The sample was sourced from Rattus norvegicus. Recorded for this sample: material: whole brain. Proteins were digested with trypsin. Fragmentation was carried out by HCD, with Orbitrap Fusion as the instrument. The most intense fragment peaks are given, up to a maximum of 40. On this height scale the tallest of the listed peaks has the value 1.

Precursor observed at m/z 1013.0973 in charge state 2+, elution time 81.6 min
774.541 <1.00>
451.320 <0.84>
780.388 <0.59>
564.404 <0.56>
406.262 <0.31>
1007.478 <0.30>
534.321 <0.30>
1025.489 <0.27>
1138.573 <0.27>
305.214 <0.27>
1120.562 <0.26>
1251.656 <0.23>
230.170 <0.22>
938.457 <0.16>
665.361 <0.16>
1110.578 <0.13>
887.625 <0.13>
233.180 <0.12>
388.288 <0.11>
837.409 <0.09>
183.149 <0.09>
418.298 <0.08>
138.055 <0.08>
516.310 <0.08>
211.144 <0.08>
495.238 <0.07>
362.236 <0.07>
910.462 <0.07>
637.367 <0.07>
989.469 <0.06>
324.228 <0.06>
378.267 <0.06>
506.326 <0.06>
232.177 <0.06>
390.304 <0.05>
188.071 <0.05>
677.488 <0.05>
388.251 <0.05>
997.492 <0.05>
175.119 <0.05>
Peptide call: [TMTpro]-TQMDGTSLLPILK[TMTpro]
Estimated probability: 99%
Calculated mass: 2024.1837 Da
Precursor error: -1.8 ppm
Bond coverage: 12 of 12
Taxon: Rattus norvegicus
Precursor neutral mass: 2024.180 Da
Order not shown by the fragments: none
Assigned peaks: 451.320 [y1], 564.404 [y2], 677.488 [y3], 774.541 [y4], 887.625 [y5], 406.262 [b1], 534.321 [b2], 665.361 [b3], 780.388 [b4], 837.409 [b5], 938.457 [b6], 1025.489 [b7], 1138.573 [b8], 1251.656 [b9], 516.310 [b2-H2O], 1007.478 [b7-H2O], 1120.562 [b8-H2O], 378.267 [a1], 506.326 [a2], 637.367 [a3], 910.462 [a6], 997.492 [a7], 1110.578 [a8], 183.149 [internal LP-CO], 211.144 [internal LP], 324.228 [internal LLP], 305.214 [tag ion]